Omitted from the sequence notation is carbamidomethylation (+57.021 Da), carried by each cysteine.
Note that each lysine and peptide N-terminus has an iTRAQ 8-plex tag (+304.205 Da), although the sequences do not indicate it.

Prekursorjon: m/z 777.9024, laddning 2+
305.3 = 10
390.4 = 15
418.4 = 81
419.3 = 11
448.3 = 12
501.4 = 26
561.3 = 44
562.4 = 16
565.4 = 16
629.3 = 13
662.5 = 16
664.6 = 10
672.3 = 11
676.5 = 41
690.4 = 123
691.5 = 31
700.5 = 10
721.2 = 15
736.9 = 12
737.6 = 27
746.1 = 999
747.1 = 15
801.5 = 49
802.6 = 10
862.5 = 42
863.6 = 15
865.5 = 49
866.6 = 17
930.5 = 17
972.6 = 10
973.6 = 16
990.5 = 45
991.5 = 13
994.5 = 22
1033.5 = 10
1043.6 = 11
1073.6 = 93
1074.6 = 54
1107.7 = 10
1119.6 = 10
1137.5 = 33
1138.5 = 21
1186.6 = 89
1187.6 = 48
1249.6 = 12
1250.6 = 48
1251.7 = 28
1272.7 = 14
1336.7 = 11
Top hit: LM(ox)QGDEICLR - 0.90
Calculated mass: 1553.7849 Da | Share of listed intensity explained: 30% | Bonds covered: 6 of 9 | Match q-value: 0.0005 | Protein match: Regulator of nonsense transcripts 1 (Upf1, A0A0U1RS25) | Residues: 362-371 | Order taken from the database: G4-D5, C8-R10
Peaks accounted for:
690.4	y5
418.4	b1
865.5	b5
1250.6	b8-NH3
990.5	y8
561.3	y4
862.5	y7
676.5	b3-NH3
1137.5	y9
691.5	y5 isotope
1251.7	b8-NH3 isotope
994.5	b6
1138.5	y9 isotope
866.6	b5 isotope
562.4	y4 isotope
863.6	y7 isotope
991.5	y8 isotope
448.3	y3
419.3	b1 isotope
1107.7	b7

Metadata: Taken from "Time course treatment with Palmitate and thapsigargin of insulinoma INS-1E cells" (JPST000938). Sample species: Rattus rattus. Recorded for this sample: material: INS-1E insulinoma cells; strain: INS-1E. Enzyme used for proteolysis: trypsin. MS2 spectra: CID, acquired on LTQ Orbitrap Velos. Low-resolution MS/MS; allow 0.5 m/z on fragment masses.